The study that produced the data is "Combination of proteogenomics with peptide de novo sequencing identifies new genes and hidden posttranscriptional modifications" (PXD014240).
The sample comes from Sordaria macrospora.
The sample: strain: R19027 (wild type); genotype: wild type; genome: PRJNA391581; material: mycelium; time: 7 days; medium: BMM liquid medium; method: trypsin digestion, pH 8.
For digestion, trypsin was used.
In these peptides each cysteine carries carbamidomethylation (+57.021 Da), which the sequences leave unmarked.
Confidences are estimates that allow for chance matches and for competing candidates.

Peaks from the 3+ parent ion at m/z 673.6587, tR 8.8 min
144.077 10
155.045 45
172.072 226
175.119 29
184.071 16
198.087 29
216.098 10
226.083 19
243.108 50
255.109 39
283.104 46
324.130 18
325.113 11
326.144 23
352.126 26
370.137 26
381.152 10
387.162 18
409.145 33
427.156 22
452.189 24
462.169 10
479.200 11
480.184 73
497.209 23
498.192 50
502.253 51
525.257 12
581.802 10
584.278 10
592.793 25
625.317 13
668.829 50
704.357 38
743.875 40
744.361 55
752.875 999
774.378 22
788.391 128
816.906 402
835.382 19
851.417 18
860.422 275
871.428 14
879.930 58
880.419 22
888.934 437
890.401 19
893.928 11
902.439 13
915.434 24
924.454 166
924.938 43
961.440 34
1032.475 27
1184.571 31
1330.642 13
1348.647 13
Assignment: GNAGSGAPASSLAAGNSSSSGRR
Assignment confidence: 99%
Chemical formula: C77H131N31O33
Monoisotopic mass: 2017.9526 Da
Error: +0.8 ppm
Bonds covered: 12 of 22
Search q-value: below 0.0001
From protein: Beige protein homolog 1 (SMACR_01350, A0A8S8ZYA7)
Order not fixed by the main ion series: G1-N2, A13-R22
Peak identities:
144.077 10 a2
155.045 45 b2-NH3
172.072 226 b2
175.119 29 y1
184.071 16 n/a
198.087 29 int AGS-H2O
216.098 10 int AGS
226.083 19 b3-NH3
243.108 50 b3
255.109 39 n/a
283.104 46 b4-NH3
324.130 18 n/a
325.113 11 n/a
326.144 23 n/a
352.126 26 n/a
370.137 26 b5-NH3
381.152 10 n/a
387.162 18 b5
409.145 33 n/a
427.156 22 b6-NH3
452.189 24 n/a
462.169 10 n/a
479.200 11 n/a
480.184 73 n/a
497.209 23 b7-H2O
498.192 50 b7-NH3
502.253 51 n/a
525.257 12 y11^2
581.802 10 y12^2
584.278 10 n/a
592.793 25 n/a
625.317 13 y13^2
668.829 50 y14^2
704.357 38 y15^2
743.875 40 y16-H2O^2
744.361 55 y16-NH3^2
752.875 999 y16^2
774.378 22 n/a
788.391 128 y17^2
816.906 402 y18^2
835.382 19 n/a
851.417 18 y19-H2O^2
860.422 275 y19^2
871.428 14 n/a
879.930 58 y20-H2O^2
880.419 22 y20-NH3^2
888.934 437 y20^2
890.401 19 y9-NH3
893.928 11 n/a
902.439 13 n/a
915.434 24 y21-H2O^2
924.454 166 y21^2
924.938 43 n/a
961.440 34 y10-NH3
1032.475 27 y11-NH3
1184.571 31 n/a
1330.642 13 n/a
1348.647 13 n/a